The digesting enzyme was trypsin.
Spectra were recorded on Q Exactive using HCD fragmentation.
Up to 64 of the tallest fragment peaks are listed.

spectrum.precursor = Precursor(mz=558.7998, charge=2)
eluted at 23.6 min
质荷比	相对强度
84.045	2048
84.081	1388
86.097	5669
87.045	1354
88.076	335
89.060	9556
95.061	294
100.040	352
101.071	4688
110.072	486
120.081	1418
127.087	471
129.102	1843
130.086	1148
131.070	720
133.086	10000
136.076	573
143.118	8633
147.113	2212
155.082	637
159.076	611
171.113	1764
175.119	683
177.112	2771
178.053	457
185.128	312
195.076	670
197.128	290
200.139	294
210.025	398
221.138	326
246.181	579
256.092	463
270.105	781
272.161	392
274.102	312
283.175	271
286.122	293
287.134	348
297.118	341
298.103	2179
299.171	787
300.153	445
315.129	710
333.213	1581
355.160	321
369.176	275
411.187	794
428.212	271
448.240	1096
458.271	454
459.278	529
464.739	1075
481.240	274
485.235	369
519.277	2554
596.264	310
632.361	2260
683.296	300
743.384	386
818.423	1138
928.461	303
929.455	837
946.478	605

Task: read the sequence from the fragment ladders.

The precursor ion at m/z 558.7998 carries charge 2+, so its neutral mass is 1115.585 Da.

The y-ion series, read from the C-terminus, with a start of 19.018 (water plus a proton):
y1 147.113: +128.095 = K
y2 246.181: +99.068 = V
y3 333.213: +87.032 = S
y4 448.240: +115.027 = D
y5 519.277: +71.037 = A
y6 632.361: +113.084 = L/I
y7 818.423: +186.062 = E(+57.02)
y8 946.478: +128.055 = Q
Delta (MH+ - last y): 170.11 = possibly A + V, or G + L/I

b ions: N-terminus first, starting mass one proton (1.007):
b2 171.113: +170.106 = possibly A + V, or G + L/I
b3 299.171: +128.058 = Q
b4 485.235: +186.064 = E(+57.02)

What the steps support is {170.106}QE(cam)LADSVK; they leave the rest open. L = Leu or Ile.

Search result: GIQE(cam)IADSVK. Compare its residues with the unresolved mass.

170.106 Da is GI, whose residues add up to 170.106.
The peptide's calculated mass is 1115.582 Da.

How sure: probable, 90%
Ion assignments:
143.118,a2
86.097,L/I immonium
101.071,Q immonium
519.277,y5
632.361,y6
147.113,y1
84.045,Q-NH3 immonium
129.102,y1-H2O
171.113,b2
333.213,y3
84.081,K-NH3 immonium
130.086,y1-NH3
818.423,y7
448.240,y4
464.739,y8-H2O²⁺
929.455,y8-NH3
299.171,b3
946.478,y8
246.181,y2
256.092,int ADS-H2O
300.153,int IAD
485.235,b4
274.102,int ADS
428.212,int IQE(cam)